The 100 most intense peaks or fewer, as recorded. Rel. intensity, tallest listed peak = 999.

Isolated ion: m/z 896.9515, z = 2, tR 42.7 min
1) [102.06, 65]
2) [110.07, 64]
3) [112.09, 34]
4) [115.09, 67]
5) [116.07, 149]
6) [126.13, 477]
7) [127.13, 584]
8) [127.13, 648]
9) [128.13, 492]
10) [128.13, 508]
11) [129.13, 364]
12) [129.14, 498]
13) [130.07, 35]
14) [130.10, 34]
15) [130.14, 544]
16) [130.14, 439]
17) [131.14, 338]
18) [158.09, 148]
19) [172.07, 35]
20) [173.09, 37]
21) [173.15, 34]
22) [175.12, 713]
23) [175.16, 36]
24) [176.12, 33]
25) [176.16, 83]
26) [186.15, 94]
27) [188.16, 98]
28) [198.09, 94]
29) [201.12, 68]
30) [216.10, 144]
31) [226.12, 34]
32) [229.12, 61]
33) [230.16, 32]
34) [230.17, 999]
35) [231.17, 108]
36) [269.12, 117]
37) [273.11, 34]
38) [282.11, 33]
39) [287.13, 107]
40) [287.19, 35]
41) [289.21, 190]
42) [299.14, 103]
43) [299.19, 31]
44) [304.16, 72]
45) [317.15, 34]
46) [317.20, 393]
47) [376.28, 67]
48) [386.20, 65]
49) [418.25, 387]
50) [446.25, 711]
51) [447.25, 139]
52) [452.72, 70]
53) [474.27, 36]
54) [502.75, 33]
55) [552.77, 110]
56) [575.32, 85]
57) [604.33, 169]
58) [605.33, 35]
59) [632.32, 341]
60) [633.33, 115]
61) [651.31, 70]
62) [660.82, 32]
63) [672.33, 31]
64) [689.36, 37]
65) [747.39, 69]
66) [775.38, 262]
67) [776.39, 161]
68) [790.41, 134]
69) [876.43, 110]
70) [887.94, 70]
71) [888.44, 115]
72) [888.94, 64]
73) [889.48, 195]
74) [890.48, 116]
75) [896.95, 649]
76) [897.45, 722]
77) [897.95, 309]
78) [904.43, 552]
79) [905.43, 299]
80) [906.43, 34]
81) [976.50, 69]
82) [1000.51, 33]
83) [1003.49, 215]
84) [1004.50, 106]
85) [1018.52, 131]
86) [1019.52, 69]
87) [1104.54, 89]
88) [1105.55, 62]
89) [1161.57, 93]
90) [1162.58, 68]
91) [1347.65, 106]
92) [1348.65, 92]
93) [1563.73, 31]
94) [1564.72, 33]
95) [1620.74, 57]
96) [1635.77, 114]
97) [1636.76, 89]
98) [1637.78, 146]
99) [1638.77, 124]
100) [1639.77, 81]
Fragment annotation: 175.12 y1, 304.16 y2, 474.27 y4, 575.32 y5, 689.36 y6, 790.41 y7, 889.48 y8, 1018.52 y9, 1161.57 y10, 1347.65 y11, 317.20 b1, 446.25 b2, 632.32 b3, 775.38 b4, 904.43 b5, 1003.49 b6, 1104.54 b7, 158.09 y1-NH3, 287.13 y2-NH3, 386.20 y3-NH3, 672.33 y6-NH3, 1000.51 y9-H2O, 289.21 a1, 418.25 a2, 604.33 a3, 747.39 a4, 876.43 a5, 887.94 prec-H2O(2+), 888.44 prec-NH3(2+), 896.95 prec(2+), 173.09 int. TA, 198.09 int. TN-H2O, 201.12 int. VT, 216.10 int. TN, 229.12 int. EV, 273.11 int. E(+14.02)E, 299.14 int. TNT-H2O, 317.15 int. TNT, 102.06 Imm-E, 112.09 Imm-R-NH3, 230.17 intact tag, 126.13 tag reporter, 127.13 tag reporter, 127.13 tag reporter, 128.13 tag reporter, 128.13 tag reporter, 129.13 tag reporter, 129.14 tag reporter, 130.14 tag reporter, 130.14 tag reporter, 131.14 tag reporter, 176.12 y1 isotope, 231.17 intact tag isotope, 447.25 b2 isotope, 605.33 a3 isotope, 633.33 b3 isotope, 776.39 b4 isotope, 888.94 prec-NH3(2+) isotope, 890.48 y8 isotope, 897.45 prec(2+) isotope, 897.95 prec(2+) 2nd isotope, 905.43 b5 isotope, 906.43 b5 2nd isotope, 1004.50 b6 isotope, 1019.52 y9 isotope, 1105.55 b7 isotope, 1162.58 y10 isotope, 1348.65 y11 isotope
Suggested sequence: (+229.16)-SEWE(+14.02)EVTNTAVER, probability 0.90
PTMs: a TMT 6/10/11-plex tag on the N-terminus and methylation on E4
Formula: C74[13C]4H122N19[15N]O28
Theoretical neutral mass: 1791.8842 Da
Intensity explained: 88%
Cleavages seen: 11 of 12
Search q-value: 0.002
Species: Mus musculus
Neutral mass: 1791.888 Da
Residues the ladder does not order: A10-V11

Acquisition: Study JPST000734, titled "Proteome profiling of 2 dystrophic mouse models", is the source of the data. The sample material stems from Mus musculus. Experimental condition: strain: C57BL/6 background; material: tibialis anterior muscle; health: mixed: healthy and Duchenne muscular dystrophy models; time: 80 weeks of age; multiplexed genotypes: wild type, mdx, mdx52 (3 mice each); fraction: IEF fraction 32. Enzyme used for proteolysis: trypsin. MS/MS on Q Exactive, fragmentation by HCD.